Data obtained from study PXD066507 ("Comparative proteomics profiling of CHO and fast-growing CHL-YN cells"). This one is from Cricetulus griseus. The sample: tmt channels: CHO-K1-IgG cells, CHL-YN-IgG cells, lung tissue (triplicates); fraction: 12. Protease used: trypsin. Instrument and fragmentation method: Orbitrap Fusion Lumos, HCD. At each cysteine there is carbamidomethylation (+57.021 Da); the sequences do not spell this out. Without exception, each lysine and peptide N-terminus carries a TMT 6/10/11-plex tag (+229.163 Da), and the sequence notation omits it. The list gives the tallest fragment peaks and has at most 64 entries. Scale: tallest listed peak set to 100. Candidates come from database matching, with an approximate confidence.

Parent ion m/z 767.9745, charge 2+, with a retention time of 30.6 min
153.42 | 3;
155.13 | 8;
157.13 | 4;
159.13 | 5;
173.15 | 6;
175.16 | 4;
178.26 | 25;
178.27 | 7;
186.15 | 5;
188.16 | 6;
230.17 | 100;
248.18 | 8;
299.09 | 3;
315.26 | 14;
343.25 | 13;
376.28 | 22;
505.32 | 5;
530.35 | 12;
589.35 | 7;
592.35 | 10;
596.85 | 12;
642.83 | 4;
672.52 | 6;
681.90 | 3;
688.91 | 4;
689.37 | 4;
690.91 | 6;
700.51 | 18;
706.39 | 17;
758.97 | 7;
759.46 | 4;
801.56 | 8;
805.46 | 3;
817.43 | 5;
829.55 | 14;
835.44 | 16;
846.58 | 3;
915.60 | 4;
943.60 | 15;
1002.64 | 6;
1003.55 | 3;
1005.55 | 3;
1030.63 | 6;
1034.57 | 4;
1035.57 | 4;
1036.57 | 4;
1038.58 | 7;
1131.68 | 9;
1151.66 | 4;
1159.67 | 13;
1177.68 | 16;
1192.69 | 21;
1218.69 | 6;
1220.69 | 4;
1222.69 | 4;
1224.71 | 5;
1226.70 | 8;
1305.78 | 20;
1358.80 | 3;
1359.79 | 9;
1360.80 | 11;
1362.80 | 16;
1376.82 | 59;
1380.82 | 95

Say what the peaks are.
376.28 (y(1)+), 505.32 (y(2)+), 592.35 (y(3)+), 706.39 (y(4)+), 835.44 (y(5)+), 1192.69 (y(6)+), 596.85 (y(6)++), 343.25 (b(1)+), 700.51 (b(2)+), 829.55 (b(3)+), 943.60 (b(4)+), 1030.63 (b(5)+), 1159.67 (b(6)+), 689.37 (y(4)-NH3+), 817.43 (y(5)-H2O+), 315.26 (a(1)+), 672.52 (a(2)+), 801.56 (a(3)+), 915.60 (a(4)+), 1002.64 (a(5)+), 1131.68 (a(6)+), 758.97 (precursor-H2O++), 759.46 (precursor-NH3++), 230.17 (whole tag)

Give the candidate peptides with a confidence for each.
IKENSEK [98%]

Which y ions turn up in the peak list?
y1, y2, y3, y4, y5 and y6.